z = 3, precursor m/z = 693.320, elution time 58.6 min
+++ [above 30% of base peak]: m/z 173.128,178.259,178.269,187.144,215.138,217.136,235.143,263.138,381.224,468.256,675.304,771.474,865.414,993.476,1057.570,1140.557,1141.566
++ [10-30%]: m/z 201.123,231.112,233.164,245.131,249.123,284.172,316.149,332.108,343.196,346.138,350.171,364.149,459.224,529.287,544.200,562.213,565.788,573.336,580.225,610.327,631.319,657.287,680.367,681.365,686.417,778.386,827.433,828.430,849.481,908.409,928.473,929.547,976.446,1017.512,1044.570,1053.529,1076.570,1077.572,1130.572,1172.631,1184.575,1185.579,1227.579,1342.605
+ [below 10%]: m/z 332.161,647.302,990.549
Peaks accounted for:
235.14	a(2)
1141.57	y(9) isotope
381.22	y(3)
865.41	y(7)
1140.56	y(9)
263.14	b(2)
993.48	y(8)
468.26	y(4)
631.32	y(5)
1342.61	y(11)
908.41	y(16)++
1227.58	y(10)
778.39	y(6)
284.17	y(2)
245.13	b(2)-H2O
350.17	b(3)
316.15	internal SLD
976.45	y(8)-NH3
647.30	b(6)-H2O
332.16	b(3)-H2O
Assignment: VYSLDSADSFQSFYSPHK, probability 99%
Bond coverage: 12 of 17
Protein: Syntaxin-binding protein 1 (STXBP1, A0A096P203)
Residues: 144-161
Residues the ladder does not order: V1-Y2, L4-A7, H17-K18

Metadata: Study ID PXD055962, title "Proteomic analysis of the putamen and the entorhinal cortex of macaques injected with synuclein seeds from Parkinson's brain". Recorded for this sample: organism: Papio (baboon). Peptides were produced with trypsin as the protease. Instrument used: Orbitrap Fusion Lumos. Fragmentation used: HCD.